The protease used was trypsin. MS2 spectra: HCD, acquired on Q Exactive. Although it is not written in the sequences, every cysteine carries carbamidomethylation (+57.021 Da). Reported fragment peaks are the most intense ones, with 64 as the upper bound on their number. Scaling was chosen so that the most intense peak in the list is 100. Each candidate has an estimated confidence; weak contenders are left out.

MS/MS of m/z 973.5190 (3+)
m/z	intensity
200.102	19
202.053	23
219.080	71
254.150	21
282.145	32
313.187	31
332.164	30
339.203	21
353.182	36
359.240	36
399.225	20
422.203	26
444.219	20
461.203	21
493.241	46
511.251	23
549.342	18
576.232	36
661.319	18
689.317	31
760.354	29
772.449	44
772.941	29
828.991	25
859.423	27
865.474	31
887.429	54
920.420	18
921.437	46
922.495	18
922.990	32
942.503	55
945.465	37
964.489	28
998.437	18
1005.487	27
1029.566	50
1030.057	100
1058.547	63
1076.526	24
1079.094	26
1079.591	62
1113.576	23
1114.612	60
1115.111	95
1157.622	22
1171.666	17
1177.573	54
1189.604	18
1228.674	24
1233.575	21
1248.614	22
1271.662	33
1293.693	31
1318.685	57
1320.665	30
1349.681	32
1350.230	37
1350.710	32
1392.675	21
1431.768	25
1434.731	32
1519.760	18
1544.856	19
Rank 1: AM(ox)LEDIAVLTNGQLITEDAGLKLENTK at M+2
Match confidence: fairly confident, 90%
Chemical formula: C125H214N32O45S; Monoisotopic mass: 2915.5162 Da; Share of listed intensity explained: 36%; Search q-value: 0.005; Stretches of unproven order: A1-M2, L9-T10, G12-Q13, T16-K27
Identified fragments: 1318.685 (y12) | 1431.768 (y13) | 1544.856 (y14) | 865.474 (y16^2) | 922.495 (y17^2) | 1029.566 (y19^2) | 1079.094 (y20^2) | 1114.612 (y21^2) | 1228.674 (y23^2) | 219.080 (b2) | 332.164 (b3) | 461.203 (b4) | 576.232 (b5) | 689.317 (b6) | 760.354 (b7) | 859.423 (b8) | 661.319 (a6) | 399.225 (DIAV internal) | 922.990 (y17^2+i) | 1079.591 (y20^2+i) | 1115.111 (y21^2+i)